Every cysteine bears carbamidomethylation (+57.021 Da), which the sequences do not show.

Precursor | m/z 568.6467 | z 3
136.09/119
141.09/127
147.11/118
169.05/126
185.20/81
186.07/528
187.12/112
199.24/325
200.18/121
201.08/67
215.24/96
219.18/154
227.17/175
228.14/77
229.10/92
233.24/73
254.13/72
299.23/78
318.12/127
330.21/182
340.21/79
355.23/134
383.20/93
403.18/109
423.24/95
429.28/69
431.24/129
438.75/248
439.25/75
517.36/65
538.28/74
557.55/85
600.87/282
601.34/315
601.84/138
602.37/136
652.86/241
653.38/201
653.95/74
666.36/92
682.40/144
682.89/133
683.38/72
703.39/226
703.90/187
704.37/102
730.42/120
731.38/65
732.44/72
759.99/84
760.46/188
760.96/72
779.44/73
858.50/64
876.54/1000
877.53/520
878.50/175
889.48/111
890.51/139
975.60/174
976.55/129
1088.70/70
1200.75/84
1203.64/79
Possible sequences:
  ANLTTDIVPLKDFEK (prob. 99%)
Calculated monoisotopic mass: 1702.9142 Da
Precursor error: +2.4 ppm
Bond coverage: 11 of 14
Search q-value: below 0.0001
Neutral mass: 1702.918 Da
Residues the ladder does not order: A1-N2, P9-L10, F13-E14
Explained peaks: y1 (147.11) | b2-NH3 (169.05) | b2 (186.07) | b3 (299.23) | b4-NH3 (383.20) | y3 (423.24) | y7++ (438.75) | y4 (538.28) | y11++ (652.86) | y5 (666.36) | y12++ (703.39) | y13++ (759.99) | y7-H2O (858.50) | y7 (876.54) | y7 13C (877.53) | y8 (975.60) | y8 13C (976.55) | y9 (1088.70) | y10 (1203.64)

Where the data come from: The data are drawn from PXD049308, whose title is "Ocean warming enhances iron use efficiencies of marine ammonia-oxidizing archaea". Biological source: Nitrosopumilus maritimus SCM1. Experimental condition: strain: SCM1; material: whole cells; medium: trace metal clean medium with 1 mM ammonia. Digestion was done with trypsin. Spectra from Orbitrap Fusion. Expect fragment mass errors of up to 0.5 m/z.